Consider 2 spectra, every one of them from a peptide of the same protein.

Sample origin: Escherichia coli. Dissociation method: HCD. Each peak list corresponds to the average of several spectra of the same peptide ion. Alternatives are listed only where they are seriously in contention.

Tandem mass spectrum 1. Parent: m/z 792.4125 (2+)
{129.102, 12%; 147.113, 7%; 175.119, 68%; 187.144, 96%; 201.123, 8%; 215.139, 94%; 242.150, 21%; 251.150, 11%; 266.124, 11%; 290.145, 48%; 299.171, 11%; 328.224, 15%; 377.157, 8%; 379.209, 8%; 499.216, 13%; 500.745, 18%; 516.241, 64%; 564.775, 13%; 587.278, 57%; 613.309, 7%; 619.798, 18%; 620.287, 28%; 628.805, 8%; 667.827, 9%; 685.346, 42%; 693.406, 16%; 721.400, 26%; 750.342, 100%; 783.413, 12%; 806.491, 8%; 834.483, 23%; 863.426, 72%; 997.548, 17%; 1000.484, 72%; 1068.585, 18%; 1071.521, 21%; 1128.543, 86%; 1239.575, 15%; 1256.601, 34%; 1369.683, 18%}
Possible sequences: {"TLLQGAHLYAPEDR": 0.99}
Identified fragments:
{129.102, 12% [none]; 147.113, 7% [none]; 175.119, 68% [y1]; 187.144, 96% [a2]; 201.123, 8% [none]; 215.139, 94% [b2]; 242.150, 21% [int. LQ]; 251.150, 11% [int. HL]; 266.124, 11% [int. GAH]; 290.145, 48% [y2]; 299.171, 11% [int. LQG]; 328.224, 15% [b3]; 377.157, 8% [none]; 379.209, 8% [int. GAHL]; 499.216, 13% [y4-17]; 500.745, 18% [y8(2+)]; 516.241, 64% [y4]; 564.775, 13% [y10(2+)]; 587.278, 57% [y5]; 613.309, 7% [none]; 619.798, 18% [y11-18(2+)]; 620.287, 28% [y11-17(2+)]; 628.805, 8% [y11(2+)]; 667.827, 9% [none]; 685.346, 42% [y12(2+)]; 693.406, 16% [a7]; 721.400, 26% [b7]; 750.342, 100% [y6]; 783.413, 12% [precursor-18(2+)]; 806.491, 8% [a8]; 834.483, 23% [b8]; 863.426, 72% [y7]; 997.548, 17% [b9]; 1000.484, 72% [y8]; 1068.585, 18% [b10]; 1071.521, 21% [y9]; 1128.543, 86% [y10]; 1239.575, 15% [y11-17]; 1256.601, 34% [y11]; 1369.683, 18% [y12]}

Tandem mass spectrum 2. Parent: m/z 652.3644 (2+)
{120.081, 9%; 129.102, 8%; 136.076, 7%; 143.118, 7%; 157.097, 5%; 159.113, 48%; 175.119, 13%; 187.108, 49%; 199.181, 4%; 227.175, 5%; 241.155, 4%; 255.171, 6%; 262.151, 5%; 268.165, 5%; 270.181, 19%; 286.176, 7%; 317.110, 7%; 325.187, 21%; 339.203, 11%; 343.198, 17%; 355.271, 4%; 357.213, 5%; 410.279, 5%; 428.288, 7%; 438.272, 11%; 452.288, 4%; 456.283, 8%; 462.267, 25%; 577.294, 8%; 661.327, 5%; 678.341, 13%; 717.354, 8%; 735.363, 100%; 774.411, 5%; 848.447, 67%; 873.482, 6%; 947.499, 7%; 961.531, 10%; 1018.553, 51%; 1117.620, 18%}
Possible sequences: {"SVVGLLGTDSISR": 0.99}
Identified fragments:
{120.081, 9% [none]; 129.102, 8% [int. VG-28]; 136.076, 7% [none]; 143.118, 7% [none]; 157.097, 5% [int. VG]; 159.113, 48% [a2]; 175.119, 13% [y1]; 187.108, 49% [b2]; 199.181, 4% [int. LL-28]; 227.175, 5% [int. LL]; 241.155, 4% [none]; 255.171, 6% [none]; 262.151, 5% [y2]; 268.165, 5% [b3-18]; 270.181, 19% [int. VGL]; 286.176, 7% [b3]; 317.110, 7% [none]; 325.187, 21% [b4-18]; 339.203, 11% [none]; 343.198, 17% [b4]; 355.271, 4% [none]; 357.213, 5% [none]; 410.279, 5% [none]; 428.288, 7% [a5]; 438.272, 11% [b5-18]; 452.288, 4% [none]; 456.283, 8% [b5]; 462.267, 25% [y4]; 577.294, 8% [y5]; 661.327, 5% [none]; 678.341, 13% [y6]; 717.354, 8% [y7-18]; 735.363, 100% [y7]; 774.411, 5% [none]; 848.447, 67% [y8]; 873.482, 6% [none]; 947.499, 7% [none]; 961.531, 10% [y9]; 1018.553, 51% [y10]; 1117.620, 18% [y11]}

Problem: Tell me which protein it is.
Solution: Isoaspartyl dipeptidase (iadA, P39377).

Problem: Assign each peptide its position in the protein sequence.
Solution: TLLQGAHLYAPEDR (10-23), SVVGLLGTDSISR (99-111).

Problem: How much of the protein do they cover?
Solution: 27 of the 390 residues, or 7%.